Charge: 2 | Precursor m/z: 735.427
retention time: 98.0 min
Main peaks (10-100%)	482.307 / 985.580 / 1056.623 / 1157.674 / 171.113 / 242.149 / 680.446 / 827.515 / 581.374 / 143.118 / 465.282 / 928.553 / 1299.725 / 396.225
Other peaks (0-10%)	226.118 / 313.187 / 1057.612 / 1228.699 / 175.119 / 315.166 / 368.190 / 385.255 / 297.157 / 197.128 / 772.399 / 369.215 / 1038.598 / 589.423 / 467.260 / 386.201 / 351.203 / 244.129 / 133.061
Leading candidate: AVAATAGTFVVPPIR
Posterior probability: 99%
Modifications: none
Molecular formula: C68H112N18O18
Calculated mass: 1468.8402 Da
Assignments:
m/z 143.12: a2
m/z 171.11: b2
m/z 175.12: y1
m/z 197.13: int VP
m/z 226.12: int AAT-H2O
m/z 242.15: b3
m/z 244.13: int AAT
m/z 313.19: b4
m/z 315.17: int AATA
m/z 385.26: y3
m/z 396.23: b5-H2O
m/z 465.28: y4-NH3
m/z 467.26: b6-H2O
m/z 482.31: y4
m/z 581.37: y5
m/z 680.45: y6
m/z 772.40: b9-H2O
m/z 827.52: y7
m/z 928.55: y8
m/z 985.58: y9
m/z 1038.60: y10-H2O
m/z 1056.62: y10
m/z 1157.67: y11
m/z 1228.70: y12
m/z 1299.73: y13

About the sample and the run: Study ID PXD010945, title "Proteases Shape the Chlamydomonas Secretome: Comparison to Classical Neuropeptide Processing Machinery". Biological source: Chlamydomonas reinhardtii. Soluble mating secretome separated by SDS-PAGE, gel slices in-gel digested with trypsin; nanoUPLC C18 reversed-phase, 3-35% acetonitrile gradient, Orbitrap Fusion DDA; Mascot search. Sample details: material: soluble secretome of mating gametes; extract: SDS-PAGE gel slice, tryptic digest. Peptides were produced with trypsin as the protease. Tandem mass spectra were obtained on Orbitrap Fusion.